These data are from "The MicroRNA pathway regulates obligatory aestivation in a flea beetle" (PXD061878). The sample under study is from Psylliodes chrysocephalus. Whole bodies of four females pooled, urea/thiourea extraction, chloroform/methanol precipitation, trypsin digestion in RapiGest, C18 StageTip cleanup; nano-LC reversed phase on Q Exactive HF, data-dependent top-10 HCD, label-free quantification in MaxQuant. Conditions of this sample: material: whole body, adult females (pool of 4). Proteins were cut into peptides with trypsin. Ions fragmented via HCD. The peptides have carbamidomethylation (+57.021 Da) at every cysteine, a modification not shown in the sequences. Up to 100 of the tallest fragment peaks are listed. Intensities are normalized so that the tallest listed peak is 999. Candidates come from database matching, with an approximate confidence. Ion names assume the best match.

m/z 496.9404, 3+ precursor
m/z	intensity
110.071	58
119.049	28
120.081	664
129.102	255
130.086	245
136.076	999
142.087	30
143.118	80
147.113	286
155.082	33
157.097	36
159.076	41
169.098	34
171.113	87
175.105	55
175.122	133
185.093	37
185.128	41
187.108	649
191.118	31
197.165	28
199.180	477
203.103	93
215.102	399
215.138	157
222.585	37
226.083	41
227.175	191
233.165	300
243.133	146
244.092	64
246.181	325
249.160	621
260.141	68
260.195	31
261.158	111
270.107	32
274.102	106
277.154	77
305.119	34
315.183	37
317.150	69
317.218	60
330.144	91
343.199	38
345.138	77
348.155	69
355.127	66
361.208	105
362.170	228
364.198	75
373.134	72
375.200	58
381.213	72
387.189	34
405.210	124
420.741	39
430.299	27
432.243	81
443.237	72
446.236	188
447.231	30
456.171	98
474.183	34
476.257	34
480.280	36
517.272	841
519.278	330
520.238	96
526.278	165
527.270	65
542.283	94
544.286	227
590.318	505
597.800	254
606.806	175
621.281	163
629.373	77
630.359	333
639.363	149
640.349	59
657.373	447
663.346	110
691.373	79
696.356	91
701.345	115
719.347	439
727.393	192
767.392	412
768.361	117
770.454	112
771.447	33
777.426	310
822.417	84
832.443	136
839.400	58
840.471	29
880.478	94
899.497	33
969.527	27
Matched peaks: y1-H2O = 129.102, y1-NH3 = 130.086, y1 = 147.113, y2 = 246.181, y5++ = 260.141, SAD internal = 274.102, b2 = 315.183, y3-H2O = 343.199, ASAD internal = 345.138, y3 = 361.208, y4 = 432.243, b3 = 443.237, y5 = 519.278, b4-H2O = 526.278, b4-NH3 = 527.270, b4 = 544.286, y6 = 590.318, a5 = 629.373, b5-H2O = 639.363, b5-NH3 = 640.349, b5 = 657.373, b12-NH3++ = 663.346, y7-H2O = 701.345, y7 = 719.347, b6 = 770.454, y8 = 832.443, b7 = 899.497
Peptide call: KWQTLIEASADVK (firm, 99%)
Modifications: none | Monoisotopic mass: 1487.7984 Da | Share of listed intensity explained: 30% | Cleavages seen: 11 of 12 | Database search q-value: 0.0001 | Protein's organism: Psylliodes chrysocephalus | Order not shown by the fragments: K1-W2
Probable co-eluting peptide: DVFIAAAER, 2+, precursor 496.26. Ions: b2 = 215.102, b3 = 362.170, y3 = 375.200, y4 = 446.236, y5 = 517.272, y6 = 630.359, y7 = 777.426